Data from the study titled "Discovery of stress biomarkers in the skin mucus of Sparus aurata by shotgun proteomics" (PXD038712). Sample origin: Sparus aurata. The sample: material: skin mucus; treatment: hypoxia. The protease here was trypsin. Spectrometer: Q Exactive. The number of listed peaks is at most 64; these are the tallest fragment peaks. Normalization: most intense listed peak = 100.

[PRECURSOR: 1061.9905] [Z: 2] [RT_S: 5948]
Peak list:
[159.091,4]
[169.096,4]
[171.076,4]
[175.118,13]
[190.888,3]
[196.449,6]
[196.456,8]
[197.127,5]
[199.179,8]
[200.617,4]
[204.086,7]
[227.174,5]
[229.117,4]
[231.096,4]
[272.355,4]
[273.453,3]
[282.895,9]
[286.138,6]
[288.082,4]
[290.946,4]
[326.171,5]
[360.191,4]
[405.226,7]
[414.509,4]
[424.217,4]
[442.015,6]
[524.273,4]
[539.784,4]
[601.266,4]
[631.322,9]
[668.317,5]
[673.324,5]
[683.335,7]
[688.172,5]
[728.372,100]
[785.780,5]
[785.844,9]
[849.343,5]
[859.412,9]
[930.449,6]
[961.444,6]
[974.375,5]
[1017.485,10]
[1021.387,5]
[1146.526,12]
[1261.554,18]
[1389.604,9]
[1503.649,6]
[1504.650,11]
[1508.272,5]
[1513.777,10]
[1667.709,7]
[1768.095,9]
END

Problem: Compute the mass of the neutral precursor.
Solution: By the relation M = (m/z − 1.00728) × 2, M is 2121.966 Da.

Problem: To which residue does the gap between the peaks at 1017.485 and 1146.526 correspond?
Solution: Spacing 129.041 -> glutamate (E), residue mass 129.043.

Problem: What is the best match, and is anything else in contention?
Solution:
1. LLETYNQDESAMPPEVMR | confident

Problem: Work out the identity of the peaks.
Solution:
175.118  y1
199.179  a2
227.174  b2
229.117  int. EV
231.096  int. ET
326.171  int. PEV
405.226  y3
631.322  y5
728.372  y6
859.412  y7
930.449  y8
1017.485  y9
1146.526  y10
1261.554  y11
1389.604  y12
1503.649  y13
1504.650  y13 iso1

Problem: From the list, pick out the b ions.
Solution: b2.

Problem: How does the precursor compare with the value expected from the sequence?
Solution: That is an error of -2.2 ppm, since the calculated m/z is 1061.9928.

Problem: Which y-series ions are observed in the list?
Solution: y1, y3, y5, y6, y7, y8, y9, y10, y11, y12 and y13.

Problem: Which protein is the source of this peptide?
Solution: Multifunctional protein CAD (CAD, A0A671UB43), residues 849 to 866.